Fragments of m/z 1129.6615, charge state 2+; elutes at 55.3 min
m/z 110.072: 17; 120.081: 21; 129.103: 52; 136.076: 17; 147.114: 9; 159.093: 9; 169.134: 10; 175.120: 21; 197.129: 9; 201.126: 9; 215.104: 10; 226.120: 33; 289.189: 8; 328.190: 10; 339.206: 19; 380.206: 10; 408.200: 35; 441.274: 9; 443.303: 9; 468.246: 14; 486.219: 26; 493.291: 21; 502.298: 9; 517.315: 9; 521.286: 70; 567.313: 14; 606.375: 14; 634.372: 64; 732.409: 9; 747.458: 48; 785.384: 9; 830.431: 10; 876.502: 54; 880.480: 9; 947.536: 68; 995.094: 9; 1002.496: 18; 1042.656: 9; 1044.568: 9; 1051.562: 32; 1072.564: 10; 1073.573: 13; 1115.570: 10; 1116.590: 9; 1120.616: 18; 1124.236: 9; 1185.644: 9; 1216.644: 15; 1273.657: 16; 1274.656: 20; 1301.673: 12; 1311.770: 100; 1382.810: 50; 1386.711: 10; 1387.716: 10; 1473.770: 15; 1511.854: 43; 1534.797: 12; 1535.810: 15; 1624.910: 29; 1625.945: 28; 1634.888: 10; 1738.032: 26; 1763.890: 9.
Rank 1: AAGAHLLLEAPGDLLSLVATAVR
Match confidence: probable
Elemental formula: C101H172N28O30 | Monoisotopic mass: 2257.2794 Da | Mass error: +12.8 ppm | Intensity explained: 54% | Measured neutral mass: 2257.308 Da | Residues whose order the peaks leave open: A1-H5, P11-D13, L14-V18, A19-V22
Annotation: 175.120 is y1 | 517.315 is y5 | 1042.656 is y10 | 1311.770 is y13 | 1382.810 is y14 | 1511.854 is y15 | 1738.032 is y17 | 408.200 is b5 | 521.286 is b6 | 634.372 is b7 | 747.458 is b8 | 876.502 is b9 | 947.536 is b10 | 1216.644 is b13 | 380.206 is a5 | 493.291 is a6 | 606.375 is a7 | 201.126 is internal-LS | 226.120 is internal-APG | 110.072 is imm. H

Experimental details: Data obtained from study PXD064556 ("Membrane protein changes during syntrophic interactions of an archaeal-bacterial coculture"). Species in the dataset: Nitratidesulfovibrio vulgaris str. Hildenborough and Methanococcus maripaludis S2. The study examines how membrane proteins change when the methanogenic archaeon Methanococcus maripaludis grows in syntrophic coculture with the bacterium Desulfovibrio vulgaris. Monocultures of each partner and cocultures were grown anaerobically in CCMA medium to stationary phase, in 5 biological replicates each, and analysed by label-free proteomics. Conditions of this sample: material: whole cells; medium: CCMA medium, anaerobic, 37 °C; time: stationary phase. The digestion used trypsin. The fragmentation method was HCD, and the measurements were made on Orbitrap Exploris 480.